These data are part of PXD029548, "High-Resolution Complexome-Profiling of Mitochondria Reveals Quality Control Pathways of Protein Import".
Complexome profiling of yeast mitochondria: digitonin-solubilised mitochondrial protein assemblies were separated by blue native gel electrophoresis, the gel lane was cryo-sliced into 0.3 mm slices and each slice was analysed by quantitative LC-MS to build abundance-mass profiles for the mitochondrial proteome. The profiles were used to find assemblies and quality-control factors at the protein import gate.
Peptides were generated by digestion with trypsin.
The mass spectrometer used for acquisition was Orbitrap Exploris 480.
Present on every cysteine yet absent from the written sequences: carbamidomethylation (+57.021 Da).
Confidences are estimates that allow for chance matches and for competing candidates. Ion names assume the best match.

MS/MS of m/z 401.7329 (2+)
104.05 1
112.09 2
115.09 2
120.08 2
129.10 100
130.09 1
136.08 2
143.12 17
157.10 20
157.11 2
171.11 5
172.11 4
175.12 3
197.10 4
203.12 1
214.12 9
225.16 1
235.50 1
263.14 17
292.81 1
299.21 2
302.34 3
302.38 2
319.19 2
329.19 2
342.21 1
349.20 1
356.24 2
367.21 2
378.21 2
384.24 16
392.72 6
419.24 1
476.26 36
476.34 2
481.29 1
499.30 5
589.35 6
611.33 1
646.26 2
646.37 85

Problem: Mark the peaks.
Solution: immonium R-NH3 = 112.09; immonium F = 120.08; a2 = 129.10; internal GL-CO = 143.12; b2 = 157.10; internal GL = 171.11; b3 = 214.12; y2 = 263.14; b7++ = 319.19; internal GLGR = 384.24; precursor-H2O++ = 392.72; y3 = 419.24; y4 = 476.26; y5 = 589.35; y6 = 646.37

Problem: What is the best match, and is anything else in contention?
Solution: GVGLGRPF (confident)

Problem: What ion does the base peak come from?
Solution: m/z 129.10 is assigned as a2, that is, the first 2 residues (GV), charge 1+, minus CO.

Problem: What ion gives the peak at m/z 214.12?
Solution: Peak at m/z 214.12, assigned b3: the first 3 residues (GVG), charge 1+.

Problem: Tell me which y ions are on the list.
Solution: y2, y3, y4, y5 and y6.